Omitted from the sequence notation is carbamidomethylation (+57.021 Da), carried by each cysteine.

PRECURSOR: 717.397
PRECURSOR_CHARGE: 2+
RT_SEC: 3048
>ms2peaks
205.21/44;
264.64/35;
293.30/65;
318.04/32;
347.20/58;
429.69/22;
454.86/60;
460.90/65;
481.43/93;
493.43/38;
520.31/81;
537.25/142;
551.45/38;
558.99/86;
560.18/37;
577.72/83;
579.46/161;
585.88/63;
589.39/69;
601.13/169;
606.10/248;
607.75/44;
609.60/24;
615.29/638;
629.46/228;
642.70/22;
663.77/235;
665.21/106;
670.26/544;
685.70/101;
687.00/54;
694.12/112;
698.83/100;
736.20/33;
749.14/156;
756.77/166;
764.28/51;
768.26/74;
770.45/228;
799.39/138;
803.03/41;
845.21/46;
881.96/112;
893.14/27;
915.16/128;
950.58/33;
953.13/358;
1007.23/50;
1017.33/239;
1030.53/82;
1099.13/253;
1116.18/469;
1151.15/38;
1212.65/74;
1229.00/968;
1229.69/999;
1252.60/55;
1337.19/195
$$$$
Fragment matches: y1 205.21, y2 318.04, y5 665.21, y6 764.28, y7 893.14, y9 1007.23, b7 670.26, b10 953.13, b11 1116.18, b11 2+ 558.99, b12 1229.69, b12 2+ 615.29, b12-NH3 1212.65
Assignment: AKNIGGEVLAYIW 0.99
Mods: none
Theoretical neutral mass: 1432.7715 Da
Intensity explained: 39%
Bonds covered: 7 of 12
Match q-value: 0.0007
Protein: Small ribosomal subunit protein uS8 (rpsH, A0A2T5IPA9)
Protein's organism: Trichococcus patagoniensis
Precursor neutral mass: 1432.779 Da

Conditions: Source species: Trichococcus patagoniensis. Digest: trypsin. Data were collected with CID fragmentation on LTQ Orbitrap. Fragment masses are of low resolution, good to about 0.5 m/z.